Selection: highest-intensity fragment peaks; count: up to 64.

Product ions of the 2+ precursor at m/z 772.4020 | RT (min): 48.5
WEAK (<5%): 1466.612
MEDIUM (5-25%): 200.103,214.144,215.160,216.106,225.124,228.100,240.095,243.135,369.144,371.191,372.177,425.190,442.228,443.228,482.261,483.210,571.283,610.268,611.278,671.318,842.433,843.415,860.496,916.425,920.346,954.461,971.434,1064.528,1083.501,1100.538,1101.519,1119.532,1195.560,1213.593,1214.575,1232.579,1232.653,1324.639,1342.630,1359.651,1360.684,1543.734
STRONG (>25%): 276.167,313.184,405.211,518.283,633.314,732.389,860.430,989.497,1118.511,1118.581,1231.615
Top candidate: IAQLEEQVDIETR
Conf.: 99%
Modified residues: none | Elemental formula: C65H110N18O25 | Error: +0.3 ppm | Share of listed intensity explained: 69% | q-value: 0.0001 | Neutral mass: 1542.789 Da | Order not shown by the fragments: I1-A2, T12-R13
Ion assignments: 1231.62 [y_10], 1118.51 [y_9], 989.50 [y_8], 276.17 [y_2], 518.28 [y_4], 860.43 [y_7], 313.18 [b_3], 633.31 [y_5], 732.39 [y_6], 405.21 [y_3], 1342.63 [y_11-NH3], 1359.65 [y_11], 842.43 [y_7-H2O], 200.10 [int. AQ], 1100.54 [y_9-H2O], 843.42 [y_7-NH3], 1101.52 [y_9-NH3], 372.18 [int. LEE], 442.23 [int. AQLE], 371.19 [int. QLE], 1213.59 [y_10-H2O], 1214.58 [y_10-NH3]

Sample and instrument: Sample: Oncorhynchus mykiss. Sample conditions: material: posterior intestinal mucosa; treatment: Yersinia ruckeri biotype 1 (CSF007-82) bath exposure; time: 3 days post exposure; extract: FASP tryptic digest. The enzyme used for digestion was trypsin. The measurements were made on TripleTOF 5600.